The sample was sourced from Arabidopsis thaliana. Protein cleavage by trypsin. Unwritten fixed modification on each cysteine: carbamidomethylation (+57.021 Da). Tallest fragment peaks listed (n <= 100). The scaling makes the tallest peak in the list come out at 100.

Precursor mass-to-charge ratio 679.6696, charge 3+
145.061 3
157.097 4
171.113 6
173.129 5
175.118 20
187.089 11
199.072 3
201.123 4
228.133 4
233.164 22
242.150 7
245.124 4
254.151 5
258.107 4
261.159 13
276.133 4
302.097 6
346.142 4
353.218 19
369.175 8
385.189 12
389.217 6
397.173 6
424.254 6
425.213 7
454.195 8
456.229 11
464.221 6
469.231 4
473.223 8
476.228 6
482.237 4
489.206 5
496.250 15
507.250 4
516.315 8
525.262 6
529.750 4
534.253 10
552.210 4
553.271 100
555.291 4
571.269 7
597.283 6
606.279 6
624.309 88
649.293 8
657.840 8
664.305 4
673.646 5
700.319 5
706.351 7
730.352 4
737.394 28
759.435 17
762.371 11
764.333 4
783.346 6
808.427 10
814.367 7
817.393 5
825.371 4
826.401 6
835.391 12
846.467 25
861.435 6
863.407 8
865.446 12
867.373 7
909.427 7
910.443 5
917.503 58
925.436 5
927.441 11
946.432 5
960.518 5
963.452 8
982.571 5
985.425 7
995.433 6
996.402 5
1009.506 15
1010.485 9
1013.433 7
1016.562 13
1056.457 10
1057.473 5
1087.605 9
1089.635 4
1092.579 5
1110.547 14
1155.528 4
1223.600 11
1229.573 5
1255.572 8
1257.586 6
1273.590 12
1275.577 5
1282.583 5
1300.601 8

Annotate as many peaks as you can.
175.12 -> y1 +R; 425.21 -> y3 +YS; 496.25 -> y4 +A; 553.27 -> y5 +G; 624.31 -> y6 +A; 737.39 -> y7 +I; 808.43 -> y8 +A; 865.45 -> y9 +G; 1009.51 -> y11 +GS; 1110.55 -> y12 +T; 302.10 -> b3 +EDG; 571.27 -> b6 +LGV; 700.32 -> b7 +E; 927.44 -> b9 +NL; 1229.57 -> b13; 1300.60 -> b14 +A; 245.12 -> y2-NH3; 397.17 -> b4-H2O; 454.20 -> b5-H2O; 909.43 -> b9-H2O; 1010.49 -> b10-H2O; 1155.53 -> b12-NH3; 1282.58 -> b14-H2O; 145.06 -> GS internal; 157.10 -> GV internal; 171.11 -> GL internal; 228.13 -> NL internal; 242.15 -> GAI internal

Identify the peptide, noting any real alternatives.
- EDGLGVENLTGSGAIAGAYSR (near certain, 99%)

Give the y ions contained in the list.
y1, y3, y4, y5, y6, y7, y8, y9, y11 and y12.

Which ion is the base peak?
m/z 553.271 is assigned as y5, that is, the last 5 residues (GAYSR), charge 1+.